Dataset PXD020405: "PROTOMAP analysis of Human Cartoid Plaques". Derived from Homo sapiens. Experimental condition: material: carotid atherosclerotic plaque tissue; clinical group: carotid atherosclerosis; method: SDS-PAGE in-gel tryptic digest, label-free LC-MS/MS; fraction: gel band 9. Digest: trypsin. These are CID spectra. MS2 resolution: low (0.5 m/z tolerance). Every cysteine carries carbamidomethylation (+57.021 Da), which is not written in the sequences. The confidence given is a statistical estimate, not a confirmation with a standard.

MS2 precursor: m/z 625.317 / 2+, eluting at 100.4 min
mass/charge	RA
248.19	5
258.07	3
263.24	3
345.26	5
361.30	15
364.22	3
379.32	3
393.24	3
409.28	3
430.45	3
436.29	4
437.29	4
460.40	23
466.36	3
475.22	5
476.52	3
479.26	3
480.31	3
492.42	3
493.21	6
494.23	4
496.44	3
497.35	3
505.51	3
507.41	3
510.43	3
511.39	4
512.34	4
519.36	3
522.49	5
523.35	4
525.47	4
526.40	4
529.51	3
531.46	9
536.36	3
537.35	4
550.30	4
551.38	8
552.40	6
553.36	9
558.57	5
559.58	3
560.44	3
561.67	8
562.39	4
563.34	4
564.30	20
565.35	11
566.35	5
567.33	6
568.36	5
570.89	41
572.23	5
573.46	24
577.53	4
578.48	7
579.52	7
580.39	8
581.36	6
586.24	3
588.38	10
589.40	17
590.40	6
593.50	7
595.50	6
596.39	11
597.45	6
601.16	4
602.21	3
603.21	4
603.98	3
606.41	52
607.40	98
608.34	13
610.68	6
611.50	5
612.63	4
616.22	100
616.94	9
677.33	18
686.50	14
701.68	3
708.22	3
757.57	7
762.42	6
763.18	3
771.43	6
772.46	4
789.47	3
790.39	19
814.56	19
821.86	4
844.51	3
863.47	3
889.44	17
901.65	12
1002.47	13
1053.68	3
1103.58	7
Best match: (+27.99)-CCSGAIIVLTK (high)
Modified residues: formylation on the N-terminus; Matched intensity: 37%; Bonds covered: 10 of 10; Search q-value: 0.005
Peak labels:
p-H2O²⁺	616.22
y5	573.46
y4	460.40
b5	564.30
b7	790.39
y8	814.56
b6	677.33
b8	889.44
y3	361.30
y6	686.50
b9	1002.47
y9	901.65
y10²⁺	531.46
b10	1103.58
y7	757.57
b4	493.21
b4-H2O	475.22
y2	248.19